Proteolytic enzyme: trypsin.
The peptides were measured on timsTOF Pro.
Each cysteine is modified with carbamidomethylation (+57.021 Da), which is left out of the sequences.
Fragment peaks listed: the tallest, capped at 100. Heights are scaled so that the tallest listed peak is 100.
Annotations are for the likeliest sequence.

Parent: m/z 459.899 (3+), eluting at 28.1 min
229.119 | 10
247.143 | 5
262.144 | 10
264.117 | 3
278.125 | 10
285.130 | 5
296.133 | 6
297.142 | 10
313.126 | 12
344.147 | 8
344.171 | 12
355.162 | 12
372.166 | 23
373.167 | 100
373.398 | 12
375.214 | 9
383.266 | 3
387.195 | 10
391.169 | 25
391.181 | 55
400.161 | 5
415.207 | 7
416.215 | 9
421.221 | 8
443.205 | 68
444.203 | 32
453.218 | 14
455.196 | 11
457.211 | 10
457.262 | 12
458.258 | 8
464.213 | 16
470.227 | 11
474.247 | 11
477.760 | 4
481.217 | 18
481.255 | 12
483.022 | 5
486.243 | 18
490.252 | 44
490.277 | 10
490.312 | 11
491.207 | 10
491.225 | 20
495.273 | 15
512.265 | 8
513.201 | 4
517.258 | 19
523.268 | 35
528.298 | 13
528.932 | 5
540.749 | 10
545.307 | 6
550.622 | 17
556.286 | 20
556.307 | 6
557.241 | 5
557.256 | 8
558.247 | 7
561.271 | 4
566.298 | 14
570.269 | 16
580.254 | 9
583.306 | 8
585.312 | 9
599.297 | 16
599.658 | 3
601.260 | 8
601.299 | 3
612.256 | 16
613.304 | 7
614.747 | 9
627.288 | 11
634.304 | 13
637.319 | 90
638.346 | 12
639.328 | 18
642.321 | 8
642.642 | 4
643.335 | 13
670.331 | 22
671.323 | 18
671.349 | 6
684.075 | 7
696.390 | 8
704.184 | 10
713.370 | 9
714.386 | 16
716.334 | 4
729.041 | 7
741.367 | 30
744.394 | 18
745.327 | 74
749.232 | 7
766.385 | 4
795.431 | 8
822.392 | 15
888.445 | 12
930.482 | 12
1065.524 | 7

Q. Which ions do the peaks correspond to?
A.
y2+	262.144
b3-H2O+	278.125
b3+	296.133
int VED	344.147
int SHF	372.166
y3-H2O+	373.167
y3+	391.181
a4+	415.207
b4+	443.205
y4+	490.252
b5+	556.286
a6+	585.312
y11-H2O++	601.299
b6+	613.304
y5+	637.319
b7+	670.331
a8+	713.370
b8+	741.367
y8+	822.392
b9+	888.445
y10-NH3+	1065.524

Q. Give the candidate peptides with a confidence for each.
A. ASHFIGGAFVEDK (prob. 99%)

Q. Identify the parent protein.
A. Betaine aldehyde dehydrogenase (betB, Q57EI0), residues 7 to 19.

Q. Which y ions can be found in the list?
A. y2, y3, y4, y5 and y8.